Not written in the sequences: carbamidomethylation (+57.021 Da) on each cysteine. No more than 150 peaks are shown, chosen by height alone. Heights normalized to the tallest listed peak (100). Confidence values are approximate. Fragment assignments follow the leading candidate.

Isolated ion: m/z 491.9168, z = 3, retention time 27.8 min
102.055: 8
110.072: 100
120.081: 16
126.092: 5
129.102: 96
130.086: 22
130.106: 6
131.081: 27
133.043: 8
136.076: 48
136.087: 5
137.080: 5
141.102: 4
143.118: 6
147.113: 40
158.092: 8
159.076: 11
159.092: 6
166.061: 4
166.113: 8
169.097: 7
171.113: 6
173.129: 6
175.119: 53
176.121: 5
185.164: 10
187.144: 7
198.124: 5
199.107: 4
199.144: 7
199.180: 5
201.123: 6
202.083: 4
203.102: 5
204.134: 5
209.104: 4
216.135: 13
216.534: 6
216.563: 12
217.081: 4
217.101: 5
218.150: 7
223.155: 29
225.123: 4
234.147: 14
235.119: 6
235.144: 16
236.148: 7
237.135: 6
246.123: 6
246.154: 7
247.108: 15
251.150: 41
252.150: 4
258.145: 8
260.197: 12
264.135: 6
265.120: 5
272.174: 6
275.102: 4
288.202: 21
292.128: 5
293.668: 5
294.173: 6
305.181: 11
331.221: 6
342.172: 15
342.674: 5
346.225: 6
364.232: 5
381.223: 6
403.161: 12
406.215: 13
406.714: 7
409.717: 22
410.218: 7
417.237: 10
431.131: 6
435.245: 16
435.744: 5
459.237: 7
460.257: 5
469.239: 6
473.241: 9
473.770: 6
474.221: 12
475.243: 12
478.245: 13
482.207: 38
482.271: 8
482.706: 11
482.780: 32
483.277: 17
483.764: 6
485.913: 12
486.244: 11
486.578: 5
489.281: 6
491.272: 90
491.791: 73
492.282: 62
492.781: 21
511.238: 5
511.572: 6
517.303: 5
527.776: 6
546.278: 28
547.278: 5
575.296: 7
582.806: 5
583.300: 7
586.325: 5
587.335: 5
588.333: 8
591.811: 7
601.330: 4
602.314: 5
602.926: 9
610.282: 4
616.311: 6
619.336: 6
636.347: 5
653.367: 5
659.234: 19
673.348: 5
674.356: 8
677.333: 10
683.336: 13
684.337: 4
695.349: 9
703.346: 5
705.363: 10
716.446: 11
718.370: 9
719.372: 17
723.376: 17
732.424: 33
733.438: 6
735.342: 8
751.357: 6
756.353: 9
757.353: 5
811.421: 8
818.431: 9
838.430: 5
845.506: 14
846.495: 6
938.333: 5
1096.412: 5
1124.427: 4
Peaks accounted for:
175.119,y1+
331.221,y2+
166.113,y2++
818.431,y7+
409.717,y7++
478.245,y8++
527.776,y9++
591.811,y10++
673.348,y11++
292.128,b2+
158.092,y1-NH3+
469.239,y8-H2O++
582.806,y10-H2O++
583.300,y10-NH3++
275.102,b2-NH3+
403.161,b3-NH3+
264.135,a2+
485.913,p-H2O+++
110.072,H immonium
120.081,F immonium
136.076,Y immonium
137.080,Y immonium M+1
176.121,y1+ M+1
410.218,y7++ M+1
486.244,p-H2O+++ M+1
486.578,p-H2O+++ M+2
Peptide matches: {"QYQVHPAFGDRR": "99%"}
Formula: C65H96N22O18
Matched intensity: 21%
Bonds covered: 7 of 11
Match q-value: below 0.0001
Organism: Mus musculus
Precursor neutral mass: 1472.729 Da
Stretches of unproven order: P6-D10

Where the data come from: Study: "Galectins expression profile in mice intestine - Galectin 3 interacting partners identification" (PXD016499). This one is from Mus musculus. Experimental condition: strain: C57BL/6; material: jejunum enterocytes. The peptides result from digestion with trypsin. The data were collected using HCD fragmentation.